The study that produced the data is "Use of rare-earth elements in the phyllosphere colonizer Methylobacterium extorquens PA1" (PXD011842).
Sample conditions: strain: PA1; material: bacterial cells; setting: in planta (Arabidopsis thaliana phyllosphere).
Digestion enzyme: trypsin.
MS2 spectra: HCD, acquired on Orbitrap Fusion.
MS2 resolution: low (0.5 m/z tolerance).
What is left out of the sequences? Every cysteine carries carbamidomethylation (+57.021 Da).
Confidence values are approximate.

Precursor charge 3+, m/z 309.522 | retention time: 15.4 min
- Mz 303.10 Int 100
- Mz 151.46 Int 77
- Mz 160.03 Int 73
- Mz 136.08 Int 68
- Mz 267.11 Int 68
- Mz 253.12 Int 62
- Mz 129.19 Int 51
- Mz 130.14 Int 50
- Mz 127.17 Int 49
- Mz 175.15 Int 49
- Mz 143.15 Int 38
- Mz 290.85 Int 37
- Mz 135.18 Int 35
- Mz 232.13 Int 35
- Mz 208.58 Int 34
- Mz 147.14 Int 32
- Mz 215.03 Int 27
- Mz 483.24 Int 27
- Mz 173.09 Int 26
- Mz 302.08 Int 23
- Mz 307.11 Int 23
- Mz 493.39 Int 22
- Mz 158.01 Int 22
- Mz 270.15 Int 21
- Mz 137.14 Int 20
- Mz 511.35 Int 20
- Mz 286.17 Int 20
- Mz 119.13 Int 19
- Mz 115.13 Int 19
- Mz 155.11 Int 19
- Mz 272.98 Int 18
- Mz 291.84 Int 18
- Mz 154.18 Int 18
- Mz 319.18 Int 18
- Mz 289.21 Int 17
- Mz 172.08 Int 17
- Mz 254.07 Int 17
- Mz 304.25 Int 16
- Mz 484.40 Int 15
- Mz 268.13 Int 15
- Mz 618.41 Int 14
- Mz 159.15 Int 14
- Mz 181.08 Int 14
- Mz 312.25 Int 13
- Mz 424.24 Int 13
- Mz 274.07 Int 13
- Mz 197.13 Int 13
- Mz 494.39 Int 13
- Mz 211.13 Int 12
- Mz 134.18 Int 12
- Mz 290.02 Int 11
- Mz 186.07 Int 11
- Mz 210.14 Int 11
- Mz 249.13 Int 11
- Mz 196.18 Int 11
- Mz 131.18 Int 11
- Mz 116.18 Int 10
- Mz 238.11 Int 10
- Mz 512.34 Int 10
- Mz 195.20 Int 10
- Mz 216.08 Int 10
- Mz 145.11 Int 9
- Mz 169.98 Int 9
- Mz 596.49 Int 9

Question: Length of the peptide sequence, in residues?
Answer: 9 amino acid residues.

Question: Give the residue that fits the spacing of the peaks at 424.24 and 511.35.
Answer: The spacing of 87.11 matches serine (S), whose residue mass is 87.03.

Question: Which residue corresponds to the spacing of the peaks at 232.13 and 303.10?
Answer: The distance between the peaks is 70.97, which fits the residue mass of alanine (A), 71.04.

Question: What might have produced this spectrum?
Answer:
* LRPGSLAGR, probability 0.99

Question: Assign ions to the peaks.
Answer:
y1: 175.15
y2: 232.13
y3: 303.10
y4^2+: 208.58
b2: 270.15
b4: 424.24
b5: 511.35